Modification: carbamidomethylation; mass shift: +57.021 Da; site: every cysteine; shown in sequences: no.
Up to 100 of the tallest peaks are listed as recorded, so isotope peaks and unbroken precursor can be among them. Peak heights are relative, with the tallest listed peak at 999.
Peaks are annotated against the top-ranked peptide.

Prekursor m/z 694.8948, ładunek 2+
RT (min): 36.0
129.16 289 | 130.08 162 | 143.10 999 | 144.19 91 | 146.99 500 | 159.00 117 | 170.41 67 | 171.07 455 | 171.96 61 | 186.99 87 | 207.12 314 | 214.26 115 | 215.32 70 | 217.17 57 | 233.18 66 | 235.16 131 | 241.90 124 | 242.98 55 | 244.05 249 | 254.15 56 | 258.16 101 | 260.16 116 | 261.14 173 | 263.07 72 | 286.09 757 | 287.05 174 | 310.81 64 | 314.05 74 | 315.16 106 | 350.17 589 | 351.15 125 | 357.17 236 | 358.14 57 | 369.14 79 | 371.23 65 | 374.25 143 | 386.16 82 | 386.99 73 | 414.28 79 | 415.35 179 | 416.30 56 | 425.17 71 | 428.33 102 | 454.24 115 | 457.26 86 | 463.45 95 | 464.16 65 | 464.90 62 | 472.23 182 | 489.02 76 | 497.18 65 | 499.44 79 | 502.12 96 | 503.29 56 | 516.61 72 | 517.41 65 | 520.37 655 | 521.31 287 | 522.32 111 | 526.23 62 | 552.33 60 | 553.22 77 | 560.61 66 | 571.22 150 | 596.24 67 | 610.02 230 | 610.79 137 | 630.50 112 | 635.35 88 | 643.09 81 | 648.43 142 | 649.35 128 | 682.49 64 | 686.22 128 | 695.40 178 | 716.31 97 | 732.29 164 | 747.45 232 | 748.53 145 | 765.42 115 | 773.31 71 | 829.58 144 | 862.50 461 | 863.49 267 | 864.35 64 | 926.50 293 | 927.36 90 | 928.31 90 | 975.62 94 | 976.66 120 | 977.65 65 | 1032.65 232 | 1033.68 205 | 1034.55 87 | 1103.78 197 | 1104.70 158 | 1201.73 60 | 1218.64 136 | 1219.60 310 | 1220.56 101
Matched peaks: y1 +K at 146.99; y2 +I at 260.16; y4 +PY at 520.37; y5 +K at 648.43; y6 +V at 747.45; y6 2+ at 374.25; y7 +N[+0.9840] at 862.50; y8 +L at 975.62; y9 +G at 1032.65; y10 +A at 1103.78; y10 2+ at 552.33; y11 +D at 1218.64; y11 2+ at 610.02; b2 +AV at 171.07; b3 +D at 286.09; b4 +A at 357.17; b5 +G at 414.28; y1-H2O at 129.16; y11-NH3 at 1201.73; a2 at 143.10; a3 at 258.16; a5 at 386.16; b4 isotope at 358.14; y4 isotope at 521.31; y6 isotope at 748.53; y7 isotope at 863.49; y10 isotope at 1104.70
Suggested sequence: AVDAGLN[+0.9840]VKPYIK [confident]
Modifications: deamidation on N7; Theoretical neutral mass: 1387.7711 Da

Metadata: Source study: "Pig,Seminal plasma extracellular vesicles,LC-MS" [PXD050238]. Sample source (organism): Sus scrofa domesticus. Sample conditions: strain: Yorkshire; material: seminal plasma extracellular vesicles; extract: ultracentrifugation-isolated vesicles, urea lysis, FASP trypsin digest. Enzymatic digestion was performed using trypsin. Fragment spectra were generated by HCD and measured on Orbitrap Fusion. Expect fragment mass errors of up to 0.5 m/z.